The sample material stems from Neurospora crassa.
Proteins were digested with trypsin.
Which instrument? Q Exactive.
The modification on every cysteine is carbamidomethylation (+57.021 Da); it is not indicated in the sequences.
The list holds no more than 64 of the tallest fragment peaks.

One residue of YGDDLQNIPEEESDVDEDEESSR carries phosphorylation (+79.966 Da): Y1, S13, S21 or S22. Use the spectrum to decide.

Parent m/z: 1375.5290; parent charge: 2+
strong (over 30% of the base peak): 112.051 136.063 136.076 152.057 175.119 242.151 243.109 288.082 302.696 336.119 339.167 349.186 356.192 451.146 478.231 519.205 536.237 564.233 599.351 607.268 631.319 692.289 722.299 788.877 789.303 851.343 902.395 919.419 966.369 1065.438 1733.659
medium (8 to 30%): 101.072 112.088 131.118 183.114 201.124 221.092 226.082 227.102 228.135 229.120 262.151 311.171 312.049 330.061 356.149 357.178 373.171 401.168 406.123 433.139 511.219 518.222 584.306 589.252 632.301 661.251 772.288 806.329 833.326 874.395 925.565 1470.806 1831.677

The site is S13, and the peptide is written YGDDLQNIPEEES[+79.9663]DVDEDEESSR. Judged by y3 at 349.186, y5 at 607.268 and y7 at 851.343, the fit is to S13 and not to S21. Modification at S13 explains y3 at 349.186, y5 at 607.268 and y7 at 851.343; modification at S22 does not. Agreement with b4 at 451.146, b5 at 564.233 and b6 at 692.289 is found for S13 but not for Y1.

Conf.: 0.99
Labelled peaks:
* 175.119 = y1 +R
* 262.151 = y2 +S
* 349.186 = y3 +S
* 478.231 = y4 +E
* 607.268 = y5 +E
* 722.299 = y6 +D
* 851.343 = y7 +E
* 966.369 = y8 +D
* 1065.438 = y9 +V
* 221.092 = b2 +YG
* 336.119 = b3 +D
* 451.146 = b4 +D
* 564.233 = b5 +L
* 692.289 = b6 +Q
* 806.329 = b7 +N
* 919.419 = b8 +I
* 589.252 = y5-H2O
* 833.326 = y7-H2O
* 1733.659 = y15-H3PO4
* 433.139 = b4-H2O
* 789.303 = b7-NH3
* 902.395 = b8-NH3
* 536.237 = a5
* 201.124 = internal DL-CO
* 227.102 = internal PE
* 228.135 = internal NI
* 229.120 = internal DL
* 242.151 = internal LQ
* 243.109 = internal QN
* 288.082 = internal GDD
* 356.149 = internal PEE
* 356.192 = internal LQN
* 357.178 = internal DLQ
* 401.168 = internal GDDL
* 101.072 = Q immonium
* 112.088 = R-NH3 immonium
* 136.076 = Y immonium